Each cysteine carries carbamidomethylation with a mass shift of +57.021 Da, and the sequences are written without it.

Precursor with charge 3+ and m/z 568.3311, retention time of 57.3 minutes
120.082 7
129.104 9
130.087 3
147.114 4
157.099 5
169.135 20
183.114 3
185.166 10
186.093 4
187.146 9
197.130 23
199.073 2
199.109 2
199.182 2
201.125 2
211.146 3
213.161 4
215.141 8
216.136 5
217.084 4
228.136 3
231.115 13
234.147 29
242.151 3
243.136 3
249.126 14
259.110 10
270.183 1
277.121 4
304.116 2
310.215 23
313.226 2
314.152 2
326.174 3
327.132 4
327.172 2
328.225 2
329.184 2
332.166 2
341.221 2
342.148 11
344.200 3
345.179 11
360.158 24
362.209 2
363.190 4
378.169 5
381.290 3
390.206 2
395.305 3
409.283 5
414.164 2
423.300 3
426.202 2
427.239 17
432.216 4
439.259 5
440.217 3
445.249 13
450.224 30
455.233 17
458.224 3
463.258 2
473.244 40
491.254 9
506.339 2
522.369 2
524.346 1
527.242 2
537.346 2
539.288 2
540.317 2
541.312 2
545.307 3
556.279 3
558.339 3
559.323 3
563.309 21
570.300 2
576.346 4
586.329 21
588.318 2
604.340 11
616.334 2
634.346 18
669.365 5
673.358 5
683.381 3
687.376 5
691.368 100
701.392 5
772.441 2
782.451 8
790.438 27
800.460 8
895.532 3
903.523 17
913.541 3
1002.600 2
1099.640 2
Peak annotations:
691.368,y(7)+
473.244,b(4)-H2O+
450.224,y(4)+
234.147,y(2)+
790.438,y(8)+
360.158,b(3)-H2O+
197.130,int(PV)
310.215,int(IPV)
563.309,y(5)+
586.329,b(5)-H2O+
169.135,int(PV-CO)
634.346,y(6)+
903.523,y(9)+
249.126,a(2)+
345.179,y(3)-H2O+
604.340,b(5)+
259.110,b(2)-H2O+
185.166,int(VL-CO)
491.254,b(4)+
187.146,int(TI-CO)
129.104,y(1)-H2O+
782.451,b(7)-H2O+
215.141,int(TI)
800.460,b(7)+
120.082,F immonium
216.136,y(2)-H2O+
378.169,b(3)+
673.358,y(7)-H2O+
157.099,int(VG)
409.283,int(PVLV)
701.392,b(6)+
147.114,y(1)+
363.190,y(3)+
213.161,int(VL)
217.084,int(SE)
277.121,b(2)+
576.346,a(5)+
432.216,y(4)-H2O+
423.300,int(IIPV)
895.532,b(8)-H2O+
344.200,int(FTI-H2O)
228.136,int(VGA)
683.381,b(6)-H2O+
130.087,y(1)-NH3+
913.541,b(8)+
211.146,int(IP)
242.151,int(GAL)
183.114,int(LS-H2O)
1002.600,y(10)+
329.184,int(GALS)
304.116,int(SES)
463.258,a(4)+
199.073,int(SE-H2O)
1099.640,y(11)+
537.346,int(PVLVGA)
328.225,int(TII)
616.334,y(6)-H2O+
201.125,int(LS)
362.209,int(FTI)
341.221,int(LVGA)
270.183,int(LVG)
Potential peptides:
1. EFTIIPVLVGALSESK (confident, 99%)
Precursor mass error: +9.5 ppm
Intensity explained: 79%
Bonds covered: 14 of 15
Protein match: Protein MEMO1 (MEMO1, Q9Y316)
Residues: 150-165
Organism: Homo sapiens
Stretches of unproven order: E1-F2

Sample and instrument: Taxonomy: Homo sapiens. The technique used to fragment the peptides was HCD.